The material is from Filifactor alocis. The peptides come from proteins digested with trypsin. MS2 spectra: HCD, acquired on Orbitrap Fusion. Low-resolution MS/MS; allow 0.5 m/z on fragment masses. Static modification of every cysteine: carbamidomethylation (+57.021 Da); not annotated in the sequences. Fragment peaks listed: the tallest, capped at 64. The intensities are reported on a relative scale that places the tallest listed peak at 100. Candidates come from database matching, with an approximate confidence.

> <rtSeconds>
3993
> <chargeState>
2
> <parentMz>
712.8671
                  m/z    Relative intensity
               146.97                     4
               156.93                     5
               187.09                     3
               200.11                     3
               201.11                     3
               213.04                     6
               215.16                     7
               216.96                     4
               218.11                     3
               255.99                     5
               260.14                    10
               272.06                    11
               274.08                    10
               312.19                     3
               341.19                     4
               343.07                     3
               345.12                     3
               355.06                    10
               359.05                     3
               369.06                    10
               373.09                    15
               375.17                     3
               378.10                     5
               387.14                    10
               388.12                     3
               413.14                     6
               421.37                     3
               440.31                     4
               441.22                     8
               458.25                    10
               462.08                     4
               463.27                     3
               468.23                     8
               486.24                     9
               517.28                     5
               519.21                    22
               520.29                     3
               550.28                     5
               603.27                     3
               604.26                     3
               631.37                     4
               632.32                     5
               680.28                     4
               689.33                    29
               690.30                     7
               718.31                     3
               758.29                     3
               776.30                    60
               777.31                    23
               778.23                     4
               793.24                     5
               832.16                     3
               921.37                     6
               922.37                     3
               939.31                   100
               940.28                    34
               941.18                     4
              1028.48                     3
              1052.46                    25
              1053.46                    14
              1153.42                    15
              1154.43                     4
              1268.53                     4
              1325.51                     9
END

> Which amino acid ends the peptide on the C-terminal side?
K, that is, lysine.

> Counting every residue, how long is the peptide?
14 residues.

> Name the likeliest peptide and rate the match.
{"VGDTLYSGLGSDIK": 0.99}

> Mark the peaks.
146.97 = y1 +K, 260.14 = y2 +I, 375.17 = y3 +D, 462.08 = y4 +S, 519.21 = y5 +G, 632.32 = y6 +L, 689.33 = y7 +G, 776.30 = y8 +S, 939.31 = y9 +Y, 1052.46 = y10 +L, 1153.42 = y11 +T, 1268.53 = y12 +D, 1325.51 = y13 +G, 156.93 = b2 +VG, 272.06 = b3 +D, 373.09 = b4 +T, 486.24 = b5 +L, 793.24 = b8 +YSG, 758.29 = y8-H2O, 921.37 = y9-H2O, 355.06 = b4-H2O, 468.23 = b5-H2O, 631.37 = b6-H2O, 718.31 = b7-H2O, 458.25 = a5, 520.29 = y5 13C, 690.30 = y7 13C, 777.31 = y8 13C, 940.28 = y9 13C, 1053.46 = y10 13C, 1154.43 = y11 13C

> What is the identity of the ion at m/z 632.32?
That's y6 at m/z 632.32, in other words the last 6 residues (LGSDIK), charge 1+.

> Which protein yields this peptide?
Large ribosomal subunit protein uL2 (rplB, D6GQ69), residues 112 to 125.